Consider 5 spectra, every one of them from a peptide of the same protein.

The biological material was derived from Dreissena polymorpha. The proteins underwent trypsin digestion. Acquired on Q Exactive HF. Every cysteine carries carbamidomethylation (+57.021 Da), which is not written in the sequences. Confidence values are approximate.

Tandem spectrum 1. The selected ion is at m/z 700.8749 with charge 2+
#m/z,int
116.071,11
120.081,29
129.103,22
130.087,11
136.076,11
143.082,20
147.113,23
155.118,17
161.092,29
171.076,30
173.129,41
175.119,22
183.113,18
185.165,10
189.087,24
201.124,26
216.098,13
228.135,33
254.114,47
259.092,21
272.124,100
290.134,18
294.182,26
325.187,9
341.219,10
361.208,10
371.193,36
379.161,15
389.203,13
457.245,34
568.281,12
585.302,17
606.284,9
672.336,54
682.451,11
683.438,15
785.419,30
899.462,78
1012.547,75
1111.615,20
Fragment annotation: 120.081 = imm F; 129.103 = y1-H2O; 130.087 = y1-NH3; 136.076 = imm Y; 147.113 = y1; 161.092 = a2; 171.076 = b2-H2O; 173.129 = int TV-CO; 183.113 = int TV-H2O; 189.087 = b2; 201.124 = int TV; 216.098 = int SQ; 228.135 = int IN; 272.124 = b3-H2O; 290.134 = b3; 294.182 = y2; 341.219 = int INL; 361.208 = a4; 371.193 = b4-H2O; 379.161 = int SQY; 389.203 = b4; 457.245 = y3; 568.281 = y4-NH3; 585.302 = y4; 672.336 = y5; 785.419 = y6; 899.462 = y7; 1012.547 = y8; 1111.615 = y9
First choice: TSTVINLSQYFK - 0.99

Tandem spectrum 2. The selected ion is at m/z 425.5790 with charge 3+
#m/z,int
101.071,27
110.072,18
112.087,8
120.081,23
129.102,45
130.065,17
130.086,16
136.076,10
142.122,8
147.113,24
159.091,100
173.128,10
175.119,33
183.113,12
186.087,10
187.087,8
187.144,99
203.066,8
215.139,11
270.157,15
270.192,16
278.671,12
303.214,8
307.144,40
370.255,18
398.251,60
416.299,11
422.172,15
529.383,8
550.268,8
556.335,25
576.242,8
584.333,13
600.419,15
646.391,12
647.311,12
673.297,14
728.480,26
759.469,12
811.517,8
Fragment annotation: 112.087 = imm R-NH3; 175.119 = y1; 187.144 = a2; 215.139 = b2; 303.214 = y2; 416.299 = y3; 529.383 = y4; 600.419 = y5; 728.480 = y7; 811.517 = y8-CH4SO
First choice: TIANM(ox)GAALIKR - 0.99

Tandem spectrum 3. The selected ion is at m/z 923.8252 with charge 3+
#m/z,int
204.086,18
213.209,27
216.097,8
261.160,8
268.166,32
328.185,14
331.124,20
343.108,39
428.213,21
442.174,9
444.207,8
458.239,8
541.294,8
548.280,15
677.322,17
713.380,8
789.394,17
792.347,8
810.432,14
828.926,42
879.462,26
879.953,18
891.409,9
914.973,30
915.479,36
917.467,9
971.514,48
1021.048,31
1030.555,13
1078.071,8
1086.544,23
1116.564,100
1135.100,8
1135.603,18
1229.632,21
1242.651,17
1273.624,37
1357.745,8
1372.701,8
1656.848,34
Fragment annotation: 216.097 = int SQ; 268.166 = b3-H2O; 328.185 = int DLV; 331.124 = int SQD; 428.213 = int PSDK; 444.207 = int ISQD; 541.294 = int PSDKL; 548.280 = y5; 677.322 = y6; 792.347 = y7; 810.432 = b8-H2O; 828.926 = y15++; 879.462 = y16++; 891.409 = y8; 914.973 = y17++; 915.479 = y17++ isotope; 971.514 = y18++; 1021.048 = y19++; 1116.564 = y10; 1135.100 = y21++; 1135.603 = y21++ isotope; 1229.632 = y11; 1242.651 = y23++; 1357.745 = y12; 1656.848 = y15
First choice: ATISQDLVLATPSDKLPKVDESTQGR - 0.99

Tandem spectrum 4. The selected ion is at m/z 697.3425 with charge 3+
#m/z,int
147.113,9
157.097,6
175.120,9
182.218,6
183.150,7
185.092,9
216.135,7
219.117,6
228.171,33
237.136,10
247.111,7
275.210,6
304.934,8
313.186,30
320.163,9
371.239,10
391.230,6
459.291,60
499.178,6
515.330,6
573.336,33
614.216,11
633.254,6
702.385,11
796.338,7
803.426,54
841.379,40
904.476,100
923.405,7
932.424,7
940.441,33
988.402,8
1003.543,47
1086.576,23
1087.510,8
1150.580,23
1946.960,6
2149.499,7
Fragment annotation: 147.113 = y1; 157.097 = int PS-CO; 185.092 = int PS; 216.135 = int SK; 219.117 = int VM(ox)-CO; 228.171 = b2; 247.111 = int VM(ox); 275.210 = y2; 313.186 = int PSK; 391.230 = b3; 459.291 = y4; 573.336 = y5; 702.385 = y6; 803.426 = y7; 841.379 = b7; 904.476 = y8; 940.441 = b8; 1003.543 = y9; 1086.576 = y10-CH4SO; 1150.580 = y10
First choice: VKYGYDDVM(ox)VTTENPSKK - 0.99

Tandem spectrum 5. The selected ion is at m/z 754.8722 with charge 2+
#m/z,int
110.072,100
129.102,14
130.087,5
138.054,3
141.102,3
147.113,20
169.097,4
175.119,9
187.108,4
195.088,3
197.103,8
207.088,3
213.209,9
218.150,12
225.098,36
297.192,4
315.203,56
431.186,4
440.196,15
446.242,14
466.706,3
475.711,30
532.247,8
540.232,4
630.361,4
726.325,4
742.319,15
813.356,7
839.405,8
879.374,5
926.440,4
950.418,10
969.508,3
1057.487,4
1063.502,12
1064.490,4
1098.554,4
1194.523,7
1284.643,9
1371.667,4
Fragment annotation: 110.072 = imm H; 129.102 = y1-H2O; 130.087 = y1-NH3; 141.102 = int PA-CO; 147.113 = y1; 169.097 = int PA; 187.108 = int SV; 197.103 = a2; 207.088 = b2-H2O; 218.150 = y2; 225.098 = b2; 297.192 = y3-H2O; 315.203 = y3; 431.186 = b8-H2O++; 440.196 = b8++; 446.242 = y4; 466.706 = b9-H2O++; 475.711 = b9++; 532.247 = b10++; 540.232 = b5; 630.361 = y6; 742.319 = b7; 879.374 = b8; 950.418 = b9; 969.508 = y9; 1063.502 = b10; 1098.554 = y10; 1194.523 = b11; 1284.643 = y12; 1371.667 = y13
First choice: HSSVEAMHAIMPAK - 0.99

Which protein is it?
Vitellogenin domain-containing protein (DPMN_192633, A0A9D4BFA6).